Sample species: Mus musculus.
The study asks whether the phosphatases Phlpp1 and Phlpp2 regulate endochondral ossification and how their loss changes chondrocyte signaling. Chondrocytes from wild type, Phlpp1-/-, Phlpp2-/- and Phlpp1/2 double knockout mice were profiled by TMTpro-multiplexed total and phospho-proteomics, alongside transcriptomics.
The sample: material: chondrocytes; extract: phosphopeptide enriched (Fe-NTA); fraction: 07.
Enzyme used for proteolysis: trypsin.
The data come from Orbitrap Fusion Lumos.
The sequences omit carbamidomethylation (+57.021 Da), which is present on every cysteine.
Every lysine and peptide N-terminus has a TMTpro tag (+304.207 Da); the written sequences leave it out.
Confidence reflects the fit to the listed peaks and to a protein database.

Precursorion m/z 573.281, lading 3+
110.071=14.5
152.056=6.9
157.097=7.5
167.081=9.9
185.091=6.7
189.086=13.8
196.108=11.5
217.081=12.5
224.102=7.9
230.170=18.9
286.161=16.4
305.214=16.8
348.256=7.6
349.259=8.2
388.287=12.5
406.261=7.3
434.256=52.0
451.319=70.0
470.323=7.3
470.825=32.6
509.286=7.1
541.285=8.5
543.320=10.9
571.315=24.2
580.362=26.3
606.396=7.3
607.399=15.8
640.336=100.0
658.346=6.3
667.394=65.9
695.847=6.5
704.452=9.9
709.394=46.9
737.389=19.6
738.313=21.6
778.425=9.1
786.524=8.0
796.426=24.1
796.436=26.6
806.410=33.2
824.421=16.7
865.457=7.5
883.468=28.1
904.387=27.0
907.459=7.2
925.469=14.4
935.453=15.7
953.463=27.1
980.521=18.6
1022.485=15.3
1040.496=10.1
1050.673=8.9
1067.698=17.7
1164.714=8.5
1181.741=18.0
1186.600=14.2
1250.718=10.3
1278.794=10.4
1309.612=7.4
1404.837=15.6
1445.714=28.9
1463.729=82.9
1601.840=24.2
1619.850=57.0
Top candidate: EHS(+79.97)PSESEK
Confidence in the match: 99%
PTMs: phosphorylation on S3; Chemical formula: C57[13C]14H115N14[15N]4O28P; Bonds covered: 8 of 8; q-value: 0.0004; Taxon: Mus musculus; Precursor neutral mass: 1716.821 Da
Fragment annotation: b3-98 at 640.336, y1 at 451.319, y3 at 667.394, b1 at 434.256, y5 at 883.468, b6-98 at 953.463, b5-18 at 904.387, y4 at 796.436, y2 at 580.362, b2 at 571.315, b3 at 738.313, b4-98 at 737.389, y6 at 980.521, intact tag at 305.214, b5-98 at 824.421, b2(2+) at 286.161, H immonium at 110.071, y8-98 at 1186.600, int. SE-28 at 189.086, int. SE at 217.081, a2 at 543.320, b7-98 at 1040.496, int. PS-18 at 167.081, y4-18 at 778.425, int. PS-28 at 157.097, y5-18 at 865.457, a1 at 406.261, int. PS at 185.091